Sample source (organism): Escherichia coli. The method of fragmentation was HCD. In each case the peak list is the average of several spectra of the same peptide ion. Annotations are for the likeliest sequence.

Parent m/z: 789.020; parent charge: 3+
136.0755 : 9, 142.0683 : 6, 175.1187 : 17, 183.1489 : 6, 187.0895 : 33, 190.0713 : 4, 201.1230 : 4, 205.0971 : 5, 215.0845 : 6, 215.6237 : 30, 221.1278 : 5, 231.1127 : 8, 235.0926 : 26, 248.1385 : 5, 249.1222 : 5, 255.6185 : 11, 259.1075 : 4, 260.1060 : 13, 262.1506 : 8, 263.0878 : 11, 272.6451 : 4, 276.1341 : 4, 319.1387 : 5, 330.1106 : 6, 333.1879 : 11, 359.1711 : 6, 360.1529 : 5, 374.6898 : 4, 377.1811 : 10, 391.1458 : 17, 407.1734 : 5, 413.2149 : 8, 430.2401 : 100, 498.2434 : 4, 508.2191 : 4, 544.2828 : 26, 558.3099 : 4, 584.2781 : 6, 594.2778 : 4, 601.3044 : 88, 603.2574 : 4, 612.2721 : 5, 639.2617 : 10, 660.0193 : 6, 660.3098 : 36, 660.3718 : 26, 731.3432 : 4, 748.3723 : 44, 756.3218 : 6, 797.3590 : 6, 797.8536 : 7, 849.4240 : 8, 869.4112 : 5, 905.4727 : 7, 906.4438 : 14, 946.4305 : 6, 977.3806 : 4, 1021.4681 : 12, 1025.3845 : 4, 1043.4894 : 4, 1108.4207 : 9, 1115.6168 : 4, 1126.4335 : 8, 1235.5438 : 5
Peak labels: y1 at 175.12; y2 at 262.15; y3 at 333.19; y4 at 430.24; y4(2+) at 215.62; y5 at 544.28; y5(2+) at 272.65; y6 at 601.30; y7 at 748.37; y7(2+) at 374.69; y8 at 849.42; y9 at 906.44; y10 at 1021.47; y4-NH3 at 413.21; y6-NH3 at 584.28; y7-NH3 at 731.34; y12-H2O at 1235.54; internal FG at 205.10; internal TF-CO at 221.13; internal TF-H2O at 231.11; internal MM-CO at 235.09; internal QF-CO at 248.14; internal TF at 249.12; internal MQ at 260.11; internal MM at 263.09; internal QF at 276.13; internal FGN at 319.14; internal MMQ at 391.15; internal MQF at 407.17
Best hit: VAEKMMQFM(+15.99)TMDGTFGNPASR (long shot, 35%); VAEKMMQFMTM(+15.99)DGTFGNPASR (long shot, 30%); VAEKMM(+15.99)QFMTMDGTFGNPASR (long shot, 20%); VAEKM(+15.99)MQFMTMDGTFGNPASR (long shot, 15%)
From protein: Cysteine desulfurase IscS (iscS, P0A6B7); Protein positions: 19-39